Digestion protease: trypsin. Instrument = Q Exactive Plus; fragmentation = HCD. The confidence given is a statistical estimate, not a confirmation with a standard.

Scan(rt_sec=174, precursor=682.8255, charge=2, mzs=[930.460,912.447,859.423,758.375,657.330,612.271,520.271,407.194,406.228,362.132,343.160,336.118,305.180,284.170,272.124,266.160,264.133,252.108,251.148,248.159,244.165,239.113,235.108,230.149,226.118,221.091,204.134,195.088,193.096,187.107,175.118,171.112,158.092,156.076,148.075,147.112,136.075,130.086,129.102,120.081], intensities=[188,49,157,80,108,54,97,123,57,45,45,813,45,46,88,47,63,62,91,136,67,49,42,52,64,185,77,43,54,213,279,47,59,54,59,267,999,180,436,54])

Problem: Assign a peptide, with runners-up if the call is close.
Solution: YGDVATTHNSATK (0.99)

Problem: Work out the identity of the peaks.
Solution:
y1 +K	147.112
y2 +T	248.159
y4 +SA	406.228
y5 +N	520.271
y6 +H	657.330
y7 +T	758.375
y8 +T	859.423
y9 +A	930.460
b2 +YG	221.091
b3 +D	336.118
y1-H2O	129.102
y1-NH3	130.086
y2-H2O	230.149
y9-H2O	912.447
a2	193.096
internal VA	171.112
internal TH	239.113
internal HN	252.108
internal GDV	272.124
internal GDVA	343.160
Imm-Y	136.075

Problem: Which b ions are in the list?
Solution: b2 and b3.

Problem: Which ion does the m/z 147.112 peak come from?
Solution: The annotation at m/z 147.112 is y1, which stands for the last residue (K), charge 1+.